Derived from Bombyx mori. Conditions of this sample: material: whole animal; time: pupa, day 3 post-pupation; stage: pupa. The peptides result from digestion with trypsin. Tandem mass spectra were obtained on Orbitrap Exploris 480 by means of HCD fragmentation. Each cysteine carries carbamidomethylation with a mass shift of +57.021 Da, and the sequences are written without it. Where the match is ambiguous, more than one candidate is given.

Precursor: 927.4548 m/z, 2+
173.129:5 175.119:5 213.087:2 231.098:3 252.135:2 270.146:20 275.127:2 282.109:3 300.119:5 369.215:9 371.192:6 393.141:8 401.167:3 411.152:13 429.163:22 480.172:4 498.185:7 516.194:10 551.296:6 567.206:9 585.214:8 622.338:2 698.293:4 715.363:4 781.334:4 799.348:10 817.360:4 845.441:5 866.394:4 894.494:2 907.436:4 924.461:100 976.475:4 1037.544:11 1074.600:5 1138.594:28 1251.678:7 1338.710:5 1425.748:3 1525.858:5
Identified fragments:
175.119  y1
551.296  y4
924.461  y7
1037.544  y8
1138.594  y9
1251.678  y10
1338.710  y11
1425.748  y12
300.119  b3
429.163  b4
516.194  b5
817.360  b8
907.436  y7-NH3
282.109  b3-H2O
411.152  b4-H2O
498.185  b5-H2O
585.214  b6-H2O
799.348  b8-H2O
401.167  a4
213.087  int. TE-H2O
231.098  int. TE
Proposed peptides:
1. (-17.03)-QSTESSITIPFEQTFR - 0.99
Chemical formula: C82H124N20O29; Monoisotopic mass: 1852.8843 Da; Share of listed intensity explained: 71%; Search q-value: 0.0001; Neutral mass: 1852.895 Da